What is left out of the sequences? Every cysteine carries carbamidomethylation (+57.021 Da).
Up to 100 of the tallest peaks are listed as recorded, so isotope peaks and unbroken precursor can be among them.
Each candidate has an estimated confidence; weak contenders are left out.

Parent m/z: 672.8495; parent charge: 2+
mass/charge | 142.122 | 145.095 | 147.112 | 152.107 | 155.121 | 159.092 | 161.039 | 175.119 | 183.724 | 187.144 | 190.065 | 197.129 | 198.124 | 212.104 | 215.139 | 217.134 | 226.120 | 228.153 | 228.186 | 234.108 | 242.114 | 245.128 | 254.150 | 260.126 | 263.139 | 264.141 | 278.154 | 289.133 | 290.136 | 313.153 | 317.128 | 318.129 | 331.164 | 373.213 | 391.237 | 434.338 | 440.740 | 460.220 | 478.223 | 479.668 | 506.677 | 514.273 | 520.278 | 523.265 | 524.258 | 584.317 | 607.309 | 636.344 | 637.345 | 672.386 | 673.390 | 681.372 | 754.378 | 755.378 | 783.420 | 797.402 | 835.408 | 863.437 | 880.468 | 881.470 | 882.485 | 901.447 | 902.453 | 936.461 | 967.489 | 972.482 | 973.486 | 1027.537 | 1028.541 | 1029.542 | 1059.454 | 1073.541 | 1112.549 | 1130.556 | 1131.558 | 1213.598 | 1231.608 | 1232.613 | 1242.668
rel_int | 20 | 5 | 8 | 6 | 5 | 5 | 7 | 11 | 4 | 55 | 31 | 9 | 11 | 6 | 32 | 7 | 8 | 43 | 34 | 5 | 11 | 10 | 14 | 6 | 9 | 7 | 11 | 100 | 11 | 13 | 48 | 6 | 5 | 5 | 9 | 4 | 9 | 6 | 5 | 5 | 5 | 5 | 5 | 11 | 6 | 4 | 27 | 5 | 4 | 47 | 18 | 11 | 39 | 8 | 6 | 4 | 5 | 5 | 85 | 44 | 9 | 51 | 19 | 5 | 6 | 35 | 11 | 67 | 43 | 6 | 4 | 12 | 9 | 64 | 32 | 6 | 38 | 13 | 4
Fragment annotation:
ion	m/z
y1 +K	147.112
y2 +M	278.154
y3 +L	391.237
y4 +E	520.278
y5 +S	607.309
y6 +F	754.378
y7 +F	901.447
y8 +A	972.482
y9 +T	1073.541
y10 +G	1130.556
y11 +T	1231.608
b2 +IT	215.139
b4 +GT	373.213
y10-H2O	1112.549
y11-H2O	1213.598
b2-H2O	197.129
b3-H2O	254.150
b9-H2O	936.461
a2	187.144
int(TGT-H2O)	242.114
int(TGT)	260.126
int(TGTA)	331.164
y6 iso1	755.378
y7 iso1	902.453
y8 iso1	973.486
y10 iso1	1131.558
y11 iso1	1232.613
Call: ITGTAFFSELMK (0.99)
Modifications: none
Formula: C62H97N13O18S
Bonds covered: 11 of 11
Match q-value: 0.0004
From protein: Maestro heat like repeat family member 2B (MROH2B, F7AX38)
Position in protein: 1276-1287
Organism: Equus caballus
Stretches of unproven order: none

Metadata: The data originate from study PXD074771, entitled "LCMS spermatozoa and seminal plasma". Sample organism: Equus caballus. The sample: material: spermatozoa (semen pellet). The protease used was trypsin. Fragment spectra were generated by HCD and measured on Q Exactive HF.